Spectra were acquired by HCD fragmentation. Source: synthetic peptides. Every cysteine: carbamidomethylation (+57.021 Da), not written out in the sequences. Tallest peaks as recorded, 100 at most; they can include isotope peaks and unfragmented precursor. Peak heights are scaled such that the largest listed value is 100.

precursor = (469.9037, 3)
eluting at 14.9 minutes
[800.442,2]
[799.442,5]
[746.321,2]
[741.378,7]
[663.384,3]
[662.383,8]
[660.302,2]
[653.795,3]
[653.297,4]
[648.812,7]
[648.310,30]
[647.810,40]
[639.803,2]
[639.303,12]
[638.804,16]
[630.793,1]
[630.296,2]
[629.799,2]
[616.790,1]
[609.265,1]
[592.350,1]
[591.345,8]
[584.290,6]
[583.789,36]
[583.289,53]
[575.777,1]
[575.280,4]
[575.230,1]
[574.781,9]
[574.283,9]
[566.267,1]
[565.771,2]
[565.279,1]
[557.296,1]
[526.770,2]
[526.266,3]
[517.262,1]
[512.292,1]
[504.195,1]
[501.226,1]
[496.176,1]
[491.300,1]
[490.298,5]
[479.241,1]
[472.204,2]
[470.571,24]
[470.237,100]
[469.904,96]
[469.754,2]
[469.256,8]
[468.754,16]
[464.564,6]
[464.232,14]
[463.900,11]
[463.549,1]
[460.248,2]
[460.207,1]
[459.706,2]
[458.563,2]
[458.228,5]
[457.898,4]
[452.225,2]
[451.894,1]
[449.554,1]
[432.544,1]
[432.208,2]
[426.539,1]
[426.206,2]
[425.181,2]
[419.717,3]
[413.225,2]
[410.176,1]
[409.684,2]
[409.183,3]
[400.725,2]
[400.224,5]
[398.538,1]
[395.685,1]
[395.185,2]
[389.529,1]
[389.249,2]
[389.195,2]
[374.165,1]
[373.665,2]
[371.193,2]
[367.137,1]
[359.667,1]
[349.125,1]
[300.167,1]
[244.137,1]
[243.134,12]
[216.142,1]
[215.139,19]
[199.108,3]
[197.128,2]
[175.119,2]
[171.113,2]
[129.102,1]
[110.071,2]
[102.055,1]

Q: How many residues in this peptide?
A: A total of 12 residues.

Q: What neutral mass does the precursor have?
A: Multiplying (m/z − 1.00728) by 3 gives a neutral mass of 1406.689 Da.

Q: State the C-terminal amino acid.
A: Arginine [R].

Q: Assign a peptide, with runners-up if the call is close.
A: LENDHHATTLTR [secure, 99%]

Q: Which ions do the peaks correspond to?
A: immonium E (102.055); immonium H (110.071); y1 (175.119); a2 (215.139); a2 iso1 (216.142); b2 (243.134); b2 iso1 (244.137); int NDH (367.137); b6^2 (373.665); b6^2 iso1 (374.165); y10^3 (389.195); y3 (389.249); y10^3 iso1 (389.529); y7^2 (400.224); y7^2 iso1 (400.725); b7^2 (409.183); b7^2 iso1 (409.684); y11^3 (432.208); y11^3 iso1 (432.544); b8^2 (459.706); b8^2 iso1 (460.207); p-H2O^3 (463.900); p-NH3^3 (464.232); p-NH3^3 iso1 (464.564); p^3 (469.904); p^3 iso1 (470.237); p^3 iso2 (470.571); b4 (472.204); y4 (490.298); y4 iso1 (491.300); int ENDH (496.176); b9-H2O^2 (501.226); int NDHH (504.195); y9-H2O^2 (517.262); y9^2 (526.266); y9^2 iso1 (526.770); y10-H2O^2 (574.283); y10-H2O^2 iso1 (574.781); y10-H2O^2 iso2 (575.280); y10-H2O^2 iso3 (575.777); y10^2 (583.289); y10^2 iso1 (583.789); y10^2 iso2 (584.290); y5 (591.345); y5 iso1 (592.350); b5 (609.265); y11-H2O^2 (638.804); y11-H2O^2 iso1 (639.303); y11-H2O^2 iso2 (639.803); y11^2 (647.810); y11^2 iso1 (648.310); y11^2 iso2 (648.812); y6 (662.383); y6 iso1 (663.384); b6 (746.321); y7 (799.442); y7 iso1 (800.442)